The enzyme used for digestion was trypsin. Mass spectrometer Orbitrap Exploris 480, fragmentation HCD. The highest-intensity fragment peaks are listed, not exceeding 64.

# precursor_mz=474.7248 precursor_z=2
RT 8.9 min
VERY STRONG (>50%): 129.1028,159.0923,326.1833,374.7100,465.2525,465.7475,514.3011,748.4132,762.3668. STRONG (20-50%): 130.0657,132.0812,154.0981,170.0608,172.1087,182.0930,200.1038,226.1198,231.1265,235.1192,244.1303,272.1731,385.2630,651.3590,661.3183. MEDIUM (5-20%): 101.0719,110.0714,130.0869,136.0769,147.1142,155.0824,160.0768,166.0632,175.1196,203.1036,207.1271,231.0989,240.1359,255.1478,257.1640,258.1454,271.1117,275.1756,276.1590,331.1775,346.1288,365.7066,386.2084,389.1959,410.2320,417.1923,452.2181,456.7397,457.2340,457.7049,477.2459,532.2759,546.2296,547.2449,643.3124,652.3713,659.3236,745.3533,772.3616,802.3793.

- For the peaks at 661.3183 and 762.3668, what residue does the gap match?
  With a residue mass of 101.0477, threonine (T) matches the gap of 101.0485.

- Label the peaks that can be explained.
  y1 +K 147.1142
y2 +Q 275.1756
y4 +EQ 532.2759
y5 +E 661.3183
y6 +T 762.3668
b4 546.2296
y1-H2O 129.1028
y1-NH3 130.0869
y2-H2O 257.1640
y2-NH3 258.1454
y3-NH3 386.2084
y5-H2O 643.3124
y6-NH3 745.3533
imm. Q 101.0719
imm. W 159.0923

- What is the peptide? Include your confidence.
  WTEEQQK (prob. 0.99)

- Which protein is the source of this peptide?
  ATP-dependent helicase/nuclease subunit A (addA, A0A1M6H9V7, Desulfofundulus thermosubterraneus), residues 6 to 12.

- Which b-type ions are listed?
  b4.

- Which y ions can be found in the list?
  y1, y2, y4, y5 and y6.